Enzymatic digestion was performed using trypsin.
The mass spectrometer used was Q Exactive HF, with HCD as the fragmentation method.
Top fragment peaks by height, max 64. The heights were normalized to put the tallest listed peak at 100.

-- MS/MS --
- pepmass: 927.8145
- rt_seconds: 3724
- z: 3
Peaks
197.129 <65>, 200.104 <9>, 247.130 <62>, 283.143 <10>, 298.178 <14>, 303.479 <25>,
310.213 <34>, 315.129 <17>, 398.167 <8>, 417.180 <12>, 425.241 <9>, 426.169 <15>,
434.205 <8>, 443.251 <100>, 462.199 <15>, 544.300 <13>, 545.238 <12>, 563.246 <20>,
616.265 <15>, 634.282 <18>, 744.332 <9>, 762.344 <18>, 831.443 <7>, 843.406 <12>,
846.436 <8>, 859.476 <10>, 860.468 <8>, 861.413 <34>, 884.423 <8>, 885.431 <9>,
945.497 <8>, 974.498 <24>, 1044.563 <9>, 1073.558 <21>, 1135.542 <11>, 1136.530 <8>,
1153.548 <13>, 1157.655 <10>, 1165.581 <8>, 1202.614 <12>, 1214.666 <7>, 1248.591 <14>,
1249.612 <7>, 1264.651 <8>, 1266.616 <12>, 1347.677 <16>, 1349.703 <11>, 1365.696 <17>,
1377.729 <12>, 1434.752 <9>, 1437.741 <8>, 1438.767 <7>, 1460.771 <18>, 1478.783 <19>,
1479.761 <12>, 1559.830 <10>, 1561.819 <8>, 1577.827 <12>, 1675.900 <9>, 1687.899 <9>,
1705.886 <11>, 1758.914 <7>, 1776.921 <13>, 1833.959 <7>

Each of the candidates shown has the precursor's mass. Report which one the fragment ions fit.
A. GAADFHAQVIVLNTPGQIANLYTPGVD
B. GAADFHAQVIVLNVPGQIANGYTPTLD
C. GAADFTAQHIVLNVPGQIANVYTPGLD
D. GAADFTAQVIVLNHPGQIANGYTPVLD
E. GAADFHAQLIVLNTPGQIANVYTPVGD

D; GAADFTAQVIVLNHPGQIANGYTPVLD. In terms of matched b and y ions, the counts are 4 for A, 5 for B, 8 for C, 13 for D and 3 for E.

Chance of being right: 99%
Identified fragments: 197.129 = PV internal, 200.104 = b3, 247.130 = y2, 298.178 = TPV internal, 310.213 = PVL internal, 315.129 = b4, 425.241 = y4-H2O, 434.205 = a5, 443.251 = y4, 462.199 = b5, 544.300 = y5, 545.238 = b6-H2O, 563.246 = b6, 634.282 = b7, 744.332 = b8-H2O, 762.344 = b8, 843.406 = b9-H2O, 861.413 = b9, 974.498 = b10, 1073.558 = b11, 1437.741 = b14